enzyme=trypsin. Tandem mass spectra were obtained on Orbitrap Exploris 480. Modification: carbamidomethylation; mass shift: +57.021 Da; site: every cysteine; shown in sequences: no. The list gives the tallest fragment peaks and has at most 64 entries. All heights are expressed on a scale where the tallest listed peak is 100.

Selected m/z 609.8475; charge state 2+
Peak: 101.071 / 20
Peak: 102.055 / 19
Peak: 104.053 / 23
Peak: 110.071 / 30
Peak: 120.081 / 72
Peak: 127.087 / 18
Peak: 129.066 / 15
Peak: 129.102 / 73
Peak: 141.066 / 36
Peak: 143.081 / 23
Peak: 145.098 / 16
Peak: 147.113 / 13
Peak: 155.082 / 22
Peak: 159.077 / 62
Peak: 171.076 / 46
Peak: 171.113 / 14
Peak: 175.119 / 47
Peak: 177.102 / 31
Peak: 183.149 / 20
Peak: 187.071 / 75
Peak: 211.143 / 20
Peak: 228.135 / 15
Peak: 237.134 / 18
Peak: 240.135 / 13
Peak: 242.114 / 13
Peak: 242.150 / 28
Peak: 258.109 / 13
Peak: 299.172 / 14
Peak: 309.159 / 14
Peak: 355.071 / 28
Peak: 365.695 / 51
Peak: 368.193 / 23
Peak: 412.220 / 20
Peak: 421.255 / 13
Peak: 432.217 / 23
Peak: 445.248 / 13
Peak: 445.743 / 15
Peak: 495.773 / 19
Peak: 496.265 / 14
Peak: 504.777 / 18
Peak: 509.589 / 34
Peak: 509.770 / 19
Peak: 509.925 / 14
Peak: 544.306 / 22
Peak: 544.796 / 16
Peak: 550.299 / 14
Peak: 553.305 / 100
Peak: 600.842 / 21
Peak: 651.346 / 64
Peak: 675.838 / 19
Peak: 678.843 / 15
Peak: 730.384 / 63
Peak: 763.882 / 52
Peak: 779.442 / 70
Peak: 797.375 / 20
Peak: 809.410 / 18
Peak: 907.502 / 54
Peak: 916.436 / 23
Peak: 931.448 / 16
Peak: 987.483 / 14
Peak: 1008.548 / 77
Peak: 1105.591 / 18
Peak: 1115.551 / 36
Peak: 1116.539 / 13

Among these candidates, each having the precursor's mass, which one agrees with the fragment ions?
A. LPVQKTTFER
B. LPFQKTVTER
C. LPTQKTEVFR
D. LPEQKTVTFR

Answer: C (LPTQKTEVFR).

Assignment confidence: 0.99
Interpreted peaks: 553.305 = y9^2, 1008.548 = y8, 120.081 = immonium F, 779.442 = y6, 651.346 = y5, 907.502 = y7, 175.119 = y1, 600.842 = precursor-H2O^2, 211.143 = b2, 101.071 = immonium Q, 183.149 = a2, 102.055 = immonium E, 495.773 = y8-H2O^2, 1105.591 = y9, 504.777 = y8^2, 544.796 = y9-NH3^2, 445.743 = y7-NH3^2, 550.299 = y4, 496.265 = y8-NH3^2, 445.248 = y7-H2O^2, 421.255 = y3